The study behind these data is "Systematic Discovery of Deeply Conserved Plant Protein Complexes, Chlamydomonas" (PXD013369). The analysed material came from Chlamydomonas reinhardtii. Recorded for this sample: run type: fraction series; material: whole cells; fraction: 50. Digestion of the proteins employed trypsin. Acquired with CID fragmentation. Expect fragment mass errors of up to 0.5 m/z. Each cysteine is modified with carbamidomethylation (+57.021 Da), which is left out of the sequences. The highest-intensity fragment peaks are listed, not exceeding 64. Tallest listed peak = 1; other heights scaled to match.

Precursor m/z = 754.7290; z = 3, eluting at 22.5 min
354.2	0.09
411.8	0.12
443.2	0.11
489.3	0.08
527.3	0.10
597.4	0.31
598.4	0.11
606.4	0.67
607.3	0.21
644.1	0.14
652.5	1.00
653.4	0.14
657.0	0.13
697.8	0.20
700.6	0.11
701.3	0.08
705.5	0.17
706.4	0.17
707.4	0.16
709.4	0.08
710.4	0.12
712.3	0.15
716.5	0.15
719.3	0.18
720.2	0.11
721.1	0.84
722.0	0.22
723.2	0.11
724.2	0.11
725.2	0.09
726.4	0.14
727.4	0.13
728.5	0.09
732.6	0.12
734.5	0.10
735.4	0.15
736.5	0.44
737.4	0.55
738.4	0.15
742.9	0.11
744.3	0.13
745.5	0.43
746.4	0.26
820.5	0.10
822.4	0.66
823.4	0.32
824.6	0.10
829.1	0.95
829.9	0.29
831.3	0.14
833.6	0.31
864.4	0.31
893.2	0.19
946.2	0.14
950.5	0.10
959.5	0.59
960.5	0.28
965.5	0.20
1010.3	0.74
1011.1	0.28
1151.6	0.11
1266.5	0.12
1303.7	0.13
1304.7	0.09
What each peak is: 411.8 is y7++; 597.4 is y5; 598.4 is y5 iso1; 606.4 is b5; 607.3 is b5 iso1; 652.5 is y11++; 657.0 is b11++; 716.5 is y12++; 721.1 is b12++; 822.4 is y7; 823.4 is y7 iso1; 829.1 is y14++; 831.3 is b7; 833.6 is b14++; 893.2 is y15++; 946.2 is b16++; 950.5 is y8; 959.5 is b8; 960.5 is b8 iso1; 1010.3 is b17++; 1303.7 is y11; 1304.7 is y11 iso1
Peptide: HLNIQPQQPQQQPQPQQPK (almost certain)
Mods: none
Chemical formula: C98H156N32O30
Calculated mass: 2261.1665 Da
Precursor mass error: -0.6 ppm
Explained intensity: 54%
Cleavages seen: 9 of 18
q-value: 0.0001
Measured neutral mass: 2261.165 Da
Order taken from the database: H1-I4, P6-Q7, P9-Q11, P13-Q14, P15-Q16, P18-K19